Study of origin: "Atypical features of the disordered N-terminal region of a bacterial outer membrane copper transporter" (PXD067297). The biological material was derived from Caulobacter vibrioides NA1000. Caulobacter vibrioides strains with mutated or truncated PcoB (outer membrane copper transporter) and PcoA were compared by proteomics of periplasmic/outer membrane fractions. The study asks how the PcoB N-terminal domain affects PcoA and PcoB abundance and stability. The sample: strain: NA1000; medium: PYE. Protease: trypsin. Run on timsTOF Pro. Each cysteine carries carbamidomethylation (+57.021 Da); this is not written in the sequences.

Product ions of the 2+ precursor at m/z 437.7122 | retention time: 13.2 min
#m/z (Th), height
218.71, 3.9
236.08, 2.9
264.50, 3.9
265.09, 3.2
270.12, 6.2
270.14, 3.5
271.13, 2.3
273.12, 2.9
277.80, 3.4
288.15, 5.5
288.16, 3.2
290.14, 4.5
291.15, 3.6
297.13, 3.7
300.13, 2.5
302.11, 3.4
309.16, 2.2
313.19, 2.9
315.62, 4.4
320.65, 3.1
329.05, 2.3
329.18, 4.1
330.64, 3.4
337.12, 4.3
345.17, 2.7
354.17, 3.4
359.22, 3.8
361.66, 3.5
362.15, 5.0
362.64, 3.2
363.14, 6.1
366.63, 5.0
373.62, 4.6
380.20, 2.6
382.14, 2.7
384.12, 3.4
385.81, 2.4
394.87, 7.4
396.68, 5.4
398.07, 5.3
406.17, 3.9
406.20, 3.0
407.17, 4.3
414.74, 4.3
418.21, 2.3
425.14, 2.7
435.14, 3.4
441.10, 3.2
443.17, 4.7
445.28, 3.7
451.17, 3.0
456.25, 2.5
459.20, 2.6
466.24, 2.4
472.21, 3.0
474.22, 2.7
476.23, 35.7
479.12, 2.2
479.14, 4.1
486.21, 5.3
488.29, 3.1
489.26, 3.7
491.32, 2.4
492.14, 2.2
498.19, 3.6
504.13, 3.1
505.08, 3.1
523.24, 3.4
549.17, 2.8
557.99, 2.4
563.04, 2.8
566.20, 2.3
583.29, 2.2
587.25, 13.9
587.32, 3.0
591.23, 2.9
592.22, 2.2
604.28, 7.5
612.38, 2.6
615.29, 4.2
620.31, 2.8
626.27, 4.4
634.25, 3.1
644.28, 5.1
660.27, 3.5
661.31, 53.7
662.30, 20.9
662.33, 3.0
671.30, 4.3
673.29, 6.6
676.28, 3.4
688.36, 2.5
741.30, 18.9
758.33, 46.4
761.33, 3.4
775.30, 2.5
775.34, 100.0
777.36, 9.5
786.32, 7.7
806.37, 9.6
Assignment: VNGQWDR
Estimated confidence: 0.99
Mods: none
Chemical formula: C37H55N13O12
Explained intensity: 45%
Bond coverage: 5 of 6
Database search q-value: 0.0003
Source protein: Carboxypeptidase S1 (CCNA_03531, A0A0H3CDB9)
Organism: Caulobacter vibrioides
Neutral mass: 873.410 Da
Fragment ions: 273.12 y2-NH3 | 290.14 y2 | 300.13 NGQ internal | 302.11 WD internal | 459.20 y3-NH3 | 476.23 y3 | 486.21 NGQW internal | 587.25 y4-NH3 | 604.28 y4 | 644.28 y5-NH3 | 661.31 y5 | 758.33 y6-NH3 | 775.34 y6